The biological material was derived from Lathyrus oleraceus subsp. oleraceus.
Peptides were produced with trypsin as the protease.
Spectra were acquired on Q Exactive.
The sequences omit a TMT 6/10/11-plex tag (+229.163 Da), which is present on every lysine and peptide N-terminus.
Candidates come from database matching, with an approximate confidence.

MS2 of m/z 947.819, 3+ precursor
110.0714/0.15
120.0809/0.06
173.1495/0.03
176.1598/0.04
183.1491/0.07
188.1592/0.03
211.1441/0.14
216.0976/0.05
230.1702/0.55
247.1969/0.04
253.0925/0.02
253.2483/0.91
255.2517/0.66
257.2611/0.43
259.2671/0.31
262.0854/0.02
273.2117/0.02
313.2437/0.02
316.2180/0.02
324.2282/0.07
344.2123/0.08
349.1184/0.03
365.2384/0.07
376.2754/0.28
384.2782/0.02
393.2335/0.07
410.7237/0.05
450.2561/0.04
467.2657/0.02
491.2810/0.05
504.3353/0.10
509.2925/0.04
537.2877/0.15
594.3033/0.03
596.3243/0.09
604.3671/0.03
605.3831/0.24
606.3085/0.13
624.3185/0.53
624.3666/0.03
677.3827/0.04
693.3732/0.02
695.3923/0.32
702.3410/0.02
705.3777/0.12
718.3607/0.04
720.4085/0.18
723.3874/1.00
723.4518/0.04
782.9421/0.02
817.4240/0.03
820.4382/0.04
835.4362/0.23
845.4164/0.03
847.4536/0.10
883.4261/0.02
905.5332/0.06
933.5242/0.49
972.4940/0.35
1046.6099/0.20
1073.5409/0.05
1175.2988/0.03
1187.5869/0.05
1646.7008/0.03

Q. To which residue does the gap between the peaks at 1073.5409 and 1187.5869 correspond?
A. The spacing comes out at 114.0460. That corresponds to asparagine (N), residue mass 114.0429.

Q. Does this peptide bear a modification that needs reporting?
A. Yep: oxidation on M10.

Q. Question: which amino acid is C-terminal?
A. K = lysine.

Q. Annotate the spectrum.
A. 376.2754 -> y1 +K; 504.3353 -> y2 +Q; 605.3831 -> y3 +T; 720.4085 -> y4 +D; 835.4362 -> y5 +D; 972.4940 -> y6 +H; 1073.5409 -> y7 +T; 1187.5869 -> y8 +N; 393.2335 -> b1 +Y; 450.2561 -> b2 +G; 537.2877 -> b3 +S; 624.3185 -> b4 +S; 723.3874 -> b5 +V; 820.4382 -> b6 +P; 933.5242 -> b7 +L; 1046.6099 -> b8 +L; 817.4240 -> y5-H2O; 702.3410 -> y10-H2O++; 606.3085 -> b4-H2O; 705.3777 -> b5-H2O; 365.2384 -> a1; 509.2925 -> a3; 596.3243 -> a4; 695.3923 -> a5; 905.5332 -> a7; 183.1491 -> internal PL-CO; 211.1441 -> internal PL; 216.0976 -> internal NT; 253.0925 -> internal HD; 262.0854 -> internal M(+15.99)N; 324.2282 -> internal PLL; 349.1184 -> internal M(+15.99)NS; 110.0714 -> Imm-H; 120.0809 -> Imm-F; 230.1702 -> whole tag

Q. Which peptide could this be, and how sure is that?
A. YGSSVPLLLM(+15.99)NSFNTHDDTQK (confidence 99%)

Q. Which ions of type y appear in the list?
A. y1, y2, y3, y4, y5, y6, y7 and y8.

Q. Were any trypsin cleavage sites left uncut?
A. No.

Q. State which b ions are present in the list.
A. b1, b2, b3, b4, b5, b6, b7 and b8.